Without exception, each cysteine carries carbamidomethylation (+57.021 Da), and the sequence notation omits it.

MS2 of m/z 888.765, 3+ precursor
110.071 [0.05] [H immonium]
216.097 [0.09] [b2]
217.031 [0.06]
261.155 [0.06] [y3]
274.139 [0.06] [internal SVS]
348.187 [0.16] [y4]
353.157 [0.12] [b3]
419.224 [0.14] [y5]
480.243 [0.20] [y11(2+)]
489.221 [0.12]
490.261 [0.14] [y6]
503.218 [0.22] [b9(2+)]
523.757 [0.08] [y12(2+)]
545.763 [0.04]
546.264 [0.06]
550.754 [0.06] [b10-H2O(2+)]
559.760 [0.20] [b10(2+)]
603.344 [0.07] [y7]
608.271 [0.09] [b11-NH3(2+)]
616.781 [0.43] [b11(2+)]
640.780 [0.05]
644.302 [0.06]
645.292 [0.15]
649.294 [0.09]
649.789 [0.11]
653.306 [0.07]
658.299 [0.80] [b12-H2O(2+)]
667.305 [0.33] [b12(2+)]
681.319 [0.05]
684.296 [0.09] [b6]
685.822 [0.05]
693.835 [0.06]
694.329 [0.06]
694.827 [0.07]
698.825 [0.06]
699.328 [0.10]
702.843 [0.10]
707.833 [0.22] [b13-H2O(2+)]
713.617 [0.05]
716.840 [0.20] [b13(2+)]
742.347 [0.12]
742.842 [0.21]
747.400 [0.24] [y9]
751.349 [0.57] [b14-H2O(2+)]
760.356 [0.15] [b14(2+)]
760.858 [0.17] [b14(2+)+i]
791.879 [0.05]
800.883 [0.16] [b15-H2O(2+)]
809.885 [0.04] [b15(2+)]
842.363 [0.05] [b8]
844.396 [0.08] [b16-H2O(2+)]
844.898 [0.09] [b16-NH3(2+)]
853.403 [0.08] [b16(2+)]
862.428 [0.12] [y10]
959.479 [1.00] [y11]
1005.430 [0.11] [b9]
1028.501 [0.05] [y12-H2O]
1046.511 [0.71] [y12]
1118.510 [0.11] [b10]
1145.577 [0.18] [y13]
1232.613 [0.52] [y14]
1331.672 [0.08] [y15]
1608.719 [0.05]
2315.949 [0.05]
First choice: TNHHGHTGYINTVSVSPDGSLAASGGK - 0.99
Modified residues: none | Monoisotopic mass: 2663.2688 Da | Explained intensity: 82% | Precursor neutral mass: 2663.273 Da | Order not fixed by the main ion series: T1-N2, H4-H6, T7-G8, G19-S20, G25-K27

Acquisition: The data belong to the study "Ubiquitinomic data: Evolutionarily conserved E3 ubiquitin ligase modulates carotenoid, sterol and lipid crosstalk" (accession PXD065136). The sample derives from Phaffia rhodozyma. Recorded for this sample: strain: CBS 6938; genotype: wild type; material: cells; time: 12 h culture; extract: K-ε-GG ubiquitin remnant peptide enrichment. The digesting enzyme was trypsin. Run on Q Exactive HF-X, fragmented with HCD.